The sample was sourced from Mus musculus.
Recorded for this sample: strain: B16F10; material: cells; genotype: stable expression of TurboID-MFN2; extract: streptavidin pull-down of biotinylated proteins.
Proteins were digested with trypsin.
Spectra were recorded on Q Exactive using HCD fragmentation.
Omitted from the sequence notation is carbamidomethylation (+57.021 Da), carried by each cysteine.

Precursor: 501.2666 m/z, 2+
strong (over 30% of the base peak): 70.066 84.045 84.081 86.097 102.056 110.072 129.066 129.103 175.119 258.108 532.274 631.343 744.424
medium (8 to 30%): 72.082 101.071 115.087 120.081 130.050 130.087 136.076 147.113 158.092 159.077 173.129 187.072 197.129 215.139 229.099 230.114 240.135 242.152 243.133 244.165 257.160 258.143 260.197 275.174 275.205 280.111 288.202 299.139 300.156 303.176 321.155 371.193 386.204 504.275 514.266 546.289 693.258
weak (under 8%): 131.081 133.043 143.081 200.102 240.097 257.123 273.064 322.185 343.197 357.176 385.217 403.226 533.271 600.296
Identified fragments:
147.113  y1
275.174  y2
403.226  y3
532.274  y4
631.343  y5
744.424  y6
129.066  b2
258.108  b3
371.193  b4
129.103  y1-H2O
130.087  y1-NH3
257.160  y2-H2O
258.143  y2-NH3
385.217  y3-H2O
386.204  y3-NH3
514.266  y4-H2O
240.097  b3-H2O
101.071  a2
230.114  a3
343.197  a4
159.077  internal GE-CO
187.072  internal GE
215.139  internal EL-CO
243.133  internal EL
257.123  internal QQ
300.156  internal GEL
357.176  internal VEQ
72.082  imm(V)
84.045  imm(E-H2O)
84.081  imm(K-NH3)
86.097  imm(L/I)
102.056  imm(E)
First choice: AGELVEQQK (99%)
Elemental formula: C42H72N12O16
Cleavages seen: 7 of 8
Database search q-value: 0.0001
Stretches of unproven order: A1-G2